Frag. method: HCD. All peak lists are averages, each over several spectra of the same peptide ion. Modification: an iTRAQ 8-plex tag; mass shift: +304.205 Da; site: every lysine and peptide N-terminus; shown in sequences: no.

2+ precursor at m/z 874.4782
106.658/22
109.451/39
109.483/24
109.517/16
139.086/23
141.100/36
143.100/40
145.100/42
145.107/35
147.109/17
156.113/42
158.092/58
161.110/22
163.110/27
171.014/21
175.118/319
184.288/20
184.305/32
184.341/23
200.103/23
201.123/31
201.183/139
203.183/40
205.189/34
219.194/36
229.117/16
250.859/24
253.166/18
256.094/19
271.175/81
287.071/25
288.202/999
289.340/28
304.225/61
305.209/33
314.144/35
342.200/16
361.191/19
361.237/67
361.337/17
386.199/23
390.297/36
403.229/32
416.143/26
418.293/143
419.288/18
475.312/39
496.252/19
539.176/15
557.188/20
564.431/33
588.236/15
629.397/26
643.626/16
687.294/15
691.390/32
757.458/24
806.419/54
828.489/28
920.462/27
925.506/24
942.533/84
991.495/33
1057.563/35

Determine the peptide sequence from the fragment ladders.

The precursor has m/z 874.4782 and charge 2+, which gives a neutral mass of 1746.942 Da.

y ladder (C-terminus first), start = water + proton (19.018):
y1 175.118: +156.100 = R
y2 288.202: +113.084 = L/I
y3 403.229: +115.027 = D
y5 629.397: +226.168 = tentatively L/I + L/I
y6 757.458: +128.061 = Q
y7 828.489: +71.031 = A
y8 942.533: +114.044 = N
y9 1057.563: +115.030 = D
Going from the last y ion to the whole peptide (MH+): 690.39 = an unresolved gap

b ladder as read from the N-terminus, with a proton (1.007) as the base:
b1 418.293: +417.286 = L/I with the terminal +304.21
b2 475.312: +57.019 = G
b4 691.390: +216.078 = a gap consistent with C + L/I, or D + T, or E + S
b5 806.419: +115.029 = D
b6 920.462: +114.043 = N
b7 991.495: +71.033 = A

Putting the steps together: LG{216.078}DNAQ{226.168}DLR. This is not a full sequence. L = Leu or Ile.

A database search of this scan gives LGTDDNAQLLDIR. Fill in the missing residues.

- TD: calculated 216.075, observed 216.078
- LL: calculated 226.168, observed 226.168
The whole peptide comes to 1746.942 Da, against 1746.942 measured.

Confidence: 0.99
Fragment annotation: 288.202 is y2 | 175.118 is y1 | 418.293 is b1 | 942.533 is y8 | 271.175 is y2-NH3 | 158.092 is y1-NH3 | 806.419 is b5 | 475.312 is b2 | 390.297 is a1 | 1057.563 is y9 | 314.144 is internal NAQ | 305.209 is cleaved tag | 991.495 is b7 | 691.390 is b4 | 403.229 is y3 | 201.123 is internal LD-CO | 828.489 is y7 | 920.462 is b6 | 629.397 is y5 | 416.143 is internal DDNA | 757.458 is y6 | 925.506 is y8-NH3 | 386.199 is y3-NH3 | 200.103 is internal AQ | 229.117 is internal LD | 342.200 is internal LLD